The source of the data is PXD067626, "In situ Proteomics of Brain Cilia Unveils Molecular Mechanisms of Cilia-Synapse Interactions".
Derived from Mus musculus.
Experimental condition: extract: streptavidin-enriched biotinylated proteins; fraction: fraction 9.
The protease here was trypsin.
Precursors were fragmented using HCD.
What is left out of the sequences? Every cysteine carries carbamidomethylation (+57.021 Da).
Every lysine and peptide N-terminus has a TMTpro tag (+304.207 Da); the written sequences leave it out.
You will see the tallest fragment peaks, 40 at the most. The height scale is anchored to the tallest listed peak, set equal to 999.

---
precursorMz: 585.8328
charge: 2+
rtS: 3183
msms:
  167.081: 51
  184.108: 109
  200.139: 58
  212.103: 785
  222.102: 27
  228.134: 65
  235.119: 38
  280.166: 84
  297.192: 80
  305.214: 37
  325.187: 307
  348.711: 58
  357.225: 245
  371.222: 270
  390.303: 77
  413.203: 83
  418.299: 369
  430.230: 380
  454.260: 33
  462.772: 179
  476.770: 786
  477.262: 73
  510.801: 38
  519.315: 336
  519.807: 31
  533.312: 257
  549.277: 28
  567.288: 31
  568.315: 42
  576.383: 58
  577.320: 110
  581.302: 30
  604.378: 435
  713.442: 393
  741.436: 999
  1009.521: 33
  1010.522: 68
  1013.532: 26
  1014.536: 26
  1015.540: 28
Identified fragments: 184.11 -> int(PN-CO), 200.14 -> int(NI-CO), 212.10 -> int(PN), 228.13 -> int(NI), 235.12 -> int(HP), 305.21 -> intact tag, 325.19 -> int(PNI), 390.30 -> a1, 413.20 -> y4-NH3, 418.30 -> b1, 430.23 -> y4, 476.77 -> b5++, 533.31 -> b6++, 549.28 -> y5-H2O, 567.29 -> y5, 576.38 -> a2, 577.32 -> parent-NH3++, 604.38 -> b2, 713.44 -> a3, 741.44 -> b3
Suggested sequence: IWHPNIS
Confidence in the match: low, 50%
Runners-up: LWHPNIS - low, 50%
The sequence fits with Ile and with Leu.
Precursor neutral mass: 1169.651 Da